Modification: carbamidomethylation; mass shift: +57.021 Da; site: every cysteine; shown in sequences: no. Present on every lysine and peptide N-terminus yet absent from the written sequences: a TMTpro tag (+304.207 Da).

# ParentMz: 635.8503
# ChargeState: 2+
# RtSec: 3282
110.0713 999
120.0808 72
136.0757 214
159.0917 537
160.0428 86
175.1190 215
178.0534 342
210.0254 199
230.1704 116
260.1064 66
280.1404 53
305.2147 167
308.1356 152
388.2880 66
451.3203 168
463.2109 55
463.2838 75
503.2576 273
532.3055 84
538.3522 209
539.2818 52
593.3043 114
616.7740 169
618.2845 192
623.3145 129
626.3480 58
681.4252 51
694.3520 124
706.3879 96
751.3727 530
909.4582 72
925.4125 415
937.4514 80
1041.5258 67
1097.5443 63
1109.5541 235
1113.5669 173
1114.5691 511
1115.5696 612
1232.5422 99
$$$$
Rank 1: CQIINYR (25%)
Neutral mass: 1269.686 Da
Peak labels: 175.12: y1; 593.30: b2; 706.39: b3; 136.08: imm Y; 305.21: intact tag

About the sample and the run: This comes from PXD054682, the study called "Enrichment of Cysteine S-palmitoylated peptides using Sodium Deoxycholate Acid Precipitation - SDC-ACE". Species in the dataset: Acyrthosiphon pisum and Mus musculus. Sample details: material: tissue membrane protein fraction (pooled TMT mix of six tissues); tmt channels: kidney, heart, brain, liver, brown adipose tissue, white adipose tissue (2 replicates each), tissue mixture; extract: SDC-ACE enriched de-palmitoylated peptides; method: TMTpro labelling, high pH RP fractionation, Orbitrap Exploris 480, HCD; fraction: high pH fraction 04. The protease used was trypsin. Frag. method: HCD.